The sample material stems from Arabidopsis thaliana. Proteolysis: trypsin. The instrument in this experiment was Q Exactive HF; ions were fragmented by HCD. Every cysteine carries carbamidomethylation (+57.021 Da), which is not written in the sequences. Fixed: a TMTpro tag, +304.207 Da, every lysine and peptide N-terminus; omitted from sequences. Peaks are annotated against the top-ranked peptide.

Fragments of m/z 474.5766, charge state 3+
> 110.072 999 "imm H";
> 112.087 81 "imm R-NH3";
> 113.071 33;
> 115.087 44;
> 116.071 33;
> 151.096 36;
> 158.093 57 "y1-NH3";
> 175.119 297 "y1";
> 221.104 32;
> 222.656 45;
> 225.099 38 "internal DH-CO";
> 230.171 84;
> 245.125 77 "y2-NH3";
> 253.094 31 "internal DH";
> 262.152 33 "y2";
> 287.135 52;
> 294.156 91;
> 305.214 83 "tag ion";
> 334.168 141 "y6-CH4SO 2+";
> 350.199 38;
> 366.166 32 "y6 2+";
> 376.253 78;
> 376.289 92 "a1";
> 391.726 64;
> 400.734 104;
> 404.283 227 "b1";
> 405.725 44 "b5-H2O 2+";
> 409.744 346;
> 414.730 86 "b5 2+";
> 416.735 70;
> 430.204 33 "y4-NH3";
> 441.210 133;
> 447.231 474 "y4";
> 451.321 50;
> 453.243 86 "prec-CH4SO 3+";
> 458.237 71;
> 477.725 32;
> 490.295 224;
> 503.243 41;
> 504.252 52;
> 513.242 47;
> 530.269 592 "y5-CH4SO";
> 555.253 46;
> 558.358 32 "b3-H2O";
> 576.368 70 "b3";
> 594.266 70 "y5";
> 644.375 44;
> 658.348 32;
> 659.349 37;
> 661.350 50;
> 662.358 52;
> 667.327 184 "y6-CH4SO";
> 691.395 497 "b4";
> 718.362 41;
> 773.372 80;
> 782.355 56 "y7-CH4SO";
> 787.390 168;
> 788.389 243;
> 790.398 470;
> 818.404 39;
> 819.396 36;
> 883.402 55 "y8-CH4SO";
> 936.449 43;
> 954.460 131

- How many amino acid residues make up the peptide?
  10 residues long.

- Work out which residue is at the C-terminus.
  Arginine, written R.

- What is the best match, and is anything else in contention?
  VATDHM[Oxidation]GQSR
Match confidence: 0.99

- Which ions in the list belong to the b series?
  b1, b3, b4 and b5.